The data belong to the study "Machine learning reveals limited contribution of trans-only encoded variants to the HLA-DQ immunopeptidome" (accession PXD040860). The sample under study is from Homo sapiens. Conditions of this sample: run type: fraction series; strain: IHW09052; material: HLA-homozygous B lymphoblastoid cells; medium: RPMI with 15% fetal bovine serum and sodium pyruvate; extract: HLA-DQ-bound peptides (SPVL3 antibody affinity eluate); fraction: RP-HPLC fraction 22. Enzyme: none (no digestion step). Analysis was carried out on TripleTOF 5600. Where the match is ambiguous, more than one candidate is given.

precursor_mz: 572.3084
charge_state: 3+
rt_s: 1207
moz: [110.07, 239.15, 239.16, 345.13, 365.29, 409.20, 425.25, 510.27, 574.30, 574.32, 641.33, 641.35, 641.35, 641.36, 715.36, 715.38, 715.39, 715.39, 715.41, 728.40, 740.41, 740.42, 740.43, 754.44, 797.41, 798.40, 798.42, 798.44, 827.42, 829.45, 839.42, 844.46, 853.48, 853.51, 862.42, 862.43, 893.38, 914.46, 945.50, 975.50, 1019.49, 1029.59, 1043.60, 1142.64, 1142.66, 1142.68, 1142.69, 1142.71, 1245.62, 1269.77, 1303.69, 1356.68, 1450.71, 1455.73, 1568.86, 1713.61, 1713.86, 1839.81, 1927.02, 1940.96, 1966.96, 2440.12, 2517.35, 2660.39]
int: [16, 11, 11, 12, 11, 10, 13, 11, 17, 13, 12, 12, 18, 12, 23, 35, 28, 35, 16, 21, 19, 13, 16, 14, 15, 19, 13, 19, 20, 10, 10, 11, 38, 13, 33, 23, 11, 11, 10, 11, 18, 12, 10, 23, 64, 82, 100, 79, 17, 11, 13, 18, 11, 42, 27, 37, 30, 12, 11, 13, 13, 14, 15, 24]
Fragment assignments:
862.42: y7
715.39: y6
1568.86: b14
728.40: b13²⁺
798.42: y7-CH4SO
853.51: b8
740.42: b7
975.50: y8
Top hit: VPIDTTIIM(ox)NGRQIQ (90%)
Chemical formula: C73H127N21O24S; Monoisotopic mass: 1713.9084 Da; Precursor error: -2.9 ppm; Backbone bonds with an ion: 5 of 14; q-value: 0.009; Neutral mass: 1713.903 Da